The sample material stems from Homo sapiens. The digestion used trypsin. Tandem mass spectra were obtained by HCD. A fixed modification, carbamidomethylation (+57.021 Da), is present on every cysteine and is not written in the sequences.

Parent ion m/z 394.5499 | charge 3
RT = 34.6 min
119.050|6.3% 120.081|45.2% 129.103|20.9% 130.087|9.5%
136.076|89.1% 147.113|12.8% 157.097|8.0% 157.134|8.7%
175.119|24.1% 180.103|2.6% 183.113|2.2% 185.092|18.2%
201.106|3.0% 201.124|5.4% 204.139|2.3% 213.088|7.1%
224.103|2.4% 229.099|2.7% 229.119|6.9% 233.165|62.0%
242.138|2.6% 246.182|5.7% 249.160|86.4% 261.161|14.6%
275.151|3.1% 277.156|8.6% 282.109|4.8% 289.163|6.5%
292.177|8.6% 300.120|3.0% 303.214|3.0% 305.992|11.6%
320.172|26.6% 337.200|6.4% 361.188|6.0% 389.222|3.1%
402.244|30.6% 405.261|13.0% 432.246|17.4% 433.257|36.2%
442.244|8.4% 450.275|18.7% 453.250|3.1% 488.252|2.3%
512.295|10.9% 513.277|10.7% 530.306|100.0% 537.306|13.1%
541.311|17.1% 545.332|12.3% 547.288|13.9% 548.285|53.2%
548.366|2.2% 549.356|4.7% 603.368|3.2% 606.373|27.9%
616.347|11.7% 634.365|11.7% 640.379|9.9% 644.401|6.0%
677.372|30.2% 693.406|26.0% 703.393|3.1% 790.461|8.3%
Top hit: RYIDPSGFVK
Est. probability: 99%
Chemical formula: C55H84N14O15
Calculated monoisotopic mass: 1180.6241 Da
Share of listed intensity explained: 38%
Bonds covered: 8 of 9
Source protein: Ubiquitin carboxyl-terminal hydrolase 48 (USP48, Q86UV5)
Stretches of unproven order: G7-F8
Assignments:
ion	m/z
immonium F	120.08
y1-H2O	129.10
y1-NH3	130.09
immonium Y	136.08
y1	147.11
y2	246.18
internal DPS-H2O	282.11
a2	292.18
internal DPS	300.12
b2	320.17
a3	405.26
b3	433.26
y4	450.28
internal PSGFV	488.25
y9^2+	513.28
y5	537.31
b4	548.29
y6-H2O	616.35
y6	634.37